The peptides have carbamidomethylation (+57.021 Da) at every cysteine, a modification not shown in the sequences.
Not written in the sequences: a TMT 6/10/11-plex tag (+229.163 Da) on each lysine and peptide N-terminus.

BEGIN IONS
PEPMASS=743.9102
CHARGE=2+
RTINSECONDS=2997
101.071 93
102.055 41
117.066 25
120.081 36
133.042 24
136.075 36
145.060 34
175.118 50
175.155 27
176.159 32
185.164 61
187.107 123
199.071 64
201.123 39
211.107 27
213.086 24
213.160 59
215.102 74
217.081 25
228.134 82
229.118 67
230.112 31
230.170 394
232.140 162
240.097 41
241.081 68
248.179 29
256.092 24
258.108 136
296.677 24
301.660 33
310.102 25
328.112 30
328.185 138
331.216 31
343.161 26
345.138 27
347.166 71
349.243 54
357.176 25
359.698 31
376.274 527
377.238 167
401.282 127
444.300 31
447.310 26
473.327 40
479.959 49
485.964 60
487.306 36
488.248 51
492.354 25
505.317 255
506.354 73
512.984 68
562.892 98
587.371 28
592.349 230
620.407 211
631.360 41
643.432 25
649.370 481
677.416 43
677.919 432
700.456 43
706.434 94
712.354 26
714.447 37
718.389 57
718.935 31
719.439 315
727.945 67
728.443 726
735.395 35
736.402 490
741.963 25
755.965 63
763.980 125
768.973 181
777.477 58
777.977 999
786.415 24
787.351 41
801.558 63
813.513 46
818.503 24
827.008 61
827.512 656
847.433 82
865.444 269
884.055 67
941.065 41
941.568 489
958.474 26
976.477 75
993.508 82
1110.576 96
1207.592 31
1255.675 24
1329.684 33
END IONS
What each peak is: 102.06 -> immonium E | 120.08 -> immonium F | 175.12 -> y1 | 230.17 -> whole tag | 232.14 -> y2 | 347.17 -> y3 | 349.24 -> a1 | 377.24 -> b1 | 587.37 -> b3 | 700.46 -> b4 | 735.40 -> p-17^2 | 787.35 -> y7 | 1110.58 -> y10 | 1255.68 -> b9
Call: FPLLPVEDDGR
Posterior probability: 0.90
Molecular formula: C65[13C]4H108N15[15N]O20; Calculated monoisotopic mass: 1485.8030 Da; Precursor mass error: +1.9 ppm; Explained intensity: 11%; From protein: DUF1722 domain-containing protein (DQK91_11510, A0A6P1ZGQ4); Neutral mass: 1485.806 Da; Order not fixed by the main ion series: P2-L3, P5-D8
Likely co-fragmented peptide: TLKPLLDDTVVIDVQESGSEK [z=4] - 376.27 -> y1 | 444.30 -> b2 | 505.32 -> y2 | 592.35 -> y3 | 649.37 -> y4 | 736.40 -> y5 | 801.56 -> b3 | 865.44 -> y6 | 993.51 -> y7 | 1207.59 -> y9

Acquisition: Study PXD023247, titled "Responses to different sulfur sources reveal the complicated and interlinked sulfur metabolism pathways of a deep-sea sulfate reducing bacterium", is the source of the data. Species: Oceanidesulfovibrio marinus. Sample conditions: run type: fraction series; strain: CS1; material: cells. The proteins were cleaved with trypsin. The instrument was Q Exactive Plus, and the fragmentation method was HCD.